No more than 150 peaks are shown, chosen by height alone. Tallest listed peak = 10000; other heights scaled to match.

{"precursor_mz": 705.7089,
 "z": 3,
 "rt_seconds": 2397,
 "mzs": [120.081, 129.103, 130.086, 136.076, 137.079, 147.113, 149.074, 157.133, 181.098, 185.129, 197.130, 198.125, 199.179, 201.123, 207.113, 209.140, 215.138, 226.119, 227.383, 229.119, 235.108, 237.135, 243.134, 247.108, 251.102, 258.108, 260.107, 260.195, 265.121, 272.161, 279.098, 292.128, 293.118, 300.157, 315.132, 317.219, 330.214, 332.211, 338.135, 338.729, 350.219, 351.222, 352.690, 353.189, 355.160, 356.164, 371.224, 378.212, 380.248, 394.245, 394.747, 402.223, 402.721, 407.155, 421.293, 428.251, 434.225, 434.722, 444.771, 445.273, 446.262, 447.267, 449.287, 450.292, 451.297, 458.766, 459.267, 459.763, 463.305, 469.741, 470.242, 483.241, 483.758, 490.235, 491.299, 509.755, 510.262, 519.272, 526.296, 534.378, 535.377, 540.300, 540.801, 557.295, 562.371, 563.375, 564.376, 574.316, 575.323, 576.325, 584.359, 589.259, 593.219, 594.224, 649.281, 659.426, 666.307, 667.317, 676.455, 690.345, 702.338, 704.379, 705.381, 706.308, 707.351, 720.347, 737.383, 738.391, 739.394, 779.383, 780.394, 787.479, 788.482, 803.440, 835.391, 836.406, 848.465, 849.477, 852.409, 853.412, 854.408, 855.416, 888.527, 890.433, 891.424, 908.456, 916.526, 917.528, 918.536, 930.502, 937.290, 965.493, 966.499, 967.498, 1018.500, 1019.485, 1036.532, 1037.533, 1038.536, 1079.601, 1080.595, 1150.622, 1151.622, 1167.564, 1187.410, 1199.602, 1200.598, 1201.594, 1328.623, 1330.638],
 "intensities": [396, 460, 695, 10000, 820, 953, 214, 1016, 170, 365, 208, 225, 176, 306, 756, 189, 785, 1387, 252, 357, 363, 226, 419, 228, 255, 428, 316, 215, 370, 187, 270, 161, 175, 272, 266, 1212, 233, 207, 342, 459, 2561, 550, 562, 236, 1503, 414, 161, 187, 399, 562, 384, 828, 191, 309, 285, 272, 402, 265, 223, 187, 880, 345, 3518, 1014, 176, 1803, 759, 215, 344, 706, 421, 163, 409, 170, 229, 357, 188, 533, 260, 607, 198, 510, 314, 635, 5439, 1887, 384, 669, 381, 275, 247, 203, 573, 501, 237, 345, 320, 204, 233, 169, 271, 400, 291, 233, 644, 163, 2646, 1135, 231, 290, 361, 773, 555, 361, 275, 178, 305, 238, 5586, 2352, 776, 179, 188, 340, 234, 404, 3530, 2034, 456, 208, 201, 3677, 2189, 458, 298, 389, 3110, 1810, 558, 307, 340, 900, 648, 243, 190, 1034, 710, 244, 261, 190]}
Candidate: VLHVIPQEYAIDYQEGIK (confidence 99%)
Modifications: none | Molecular formula: C98H151N23O29 | Precursor error: +0.0 ppm | Protein: Cell division protein FtsA (ftsA, P0ABH2) | Protein positions: 127-144 | Taxon: Escherichia coli
Fragment ions: 129.103 y1-18 | 130.086 y1-17 | 136.076 imm(Y) | 137.079 imm(Y) iso1 | 147.113 y1 | 157.133 internal-AI-28 | 185.129 internal-AI | 198.125 internal-PQ-28 | 201.123 internal-ID-28 | 207.113 internal-YA-28 | 209.140 internal-HV-28 | 226.119 internal-PQ | 229.119 internal-ID | 235.108 internal-YA | 237.135 internal-HV | 251.102 internal-DY-28 | 258.108 internal-QE | 260.195 y2 | 279.098 internal-DY | 292.128 internal-YQ | 300.157 internal-AID | 315.132 internal-QEG | 317.219 y3 | 330.214 b6(2+) | 332.211 b3-18 | 350.219 b3 | 351.222 b3 iso1 | 355.160 internal-PQE | 356.164 internal-PQE iso1 | 394.245 b7(2+) | 394.747 b7(2+) iso1 | 407.155 internal-DYQ | 421.293 a4 | 428.251 y4-18 | 446.262 y4 | 447.267 y4 iso1 | 449.287 b4 | 450.292 b4 iso1 | 451.297 b4 iso2 | 458.766 b8(2+) | 459.267 b8(2+) iso1 | 463.305 internal-LHVI | 534.378 a5 | 535.377 a5 iso1 | 540.300 b9(2+) | 540.801 b9(2+) iso1 | 557.295 y5-17 | 562.371 b5 | 563.375 b5 iso1 | 564.376 b5 iso2 | 574.316 y5 | 575.323 y5 iso1 | 576.325 y5 iso2 | 589.259 internal-PQEYA | 659.426 b6 | 737.383 y6 | 738.391 y6 iso1 | 739.394 y6 iso2 | 787.479 b7 | 788.482 b7 iso1 | 835.391 y7-17 | 852.409 y7 | 853.412 y7 iso1 | 888.527 a8 | 916.526 b8 | 917.528 b8 iso1 | 918.536 b8 iso2 | 965.493 y8 | 966.499 y8 iso1 | 967.498 y8 iso2 | 1036.532 y9 | 1037.533 y9 iso1 | 1038.536 y9 iso2 | 1150.622 b10 | 1151.622 b10 iso1 | 1199.602 y10 | 1200.598 y10 iso1 | 1201.594 y10 iso2

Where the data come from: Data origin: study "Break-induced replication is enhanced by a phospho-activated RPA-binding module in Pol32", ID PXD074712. Species listed for the study: Escherichia coli and Saccharomyces cerevisiae. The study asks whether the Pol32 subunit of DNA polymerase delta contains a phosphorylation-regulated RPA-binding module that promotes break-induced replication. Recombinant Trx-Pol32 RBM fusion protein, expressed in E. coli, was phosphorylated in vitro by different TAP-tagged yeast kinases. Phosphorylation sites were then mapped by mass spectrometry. Conditions of this sample: material: recombinant Trx-Pol32 RBM (aa 248-264) fusion protein expressed in E. coli; treatment: in vitro kinase reaction with TAP-tagged Cdc5. Peptides were produced with trypsin as the protease. MS instrument: Orbitrap Exploris 480 | fragmentation: HCD.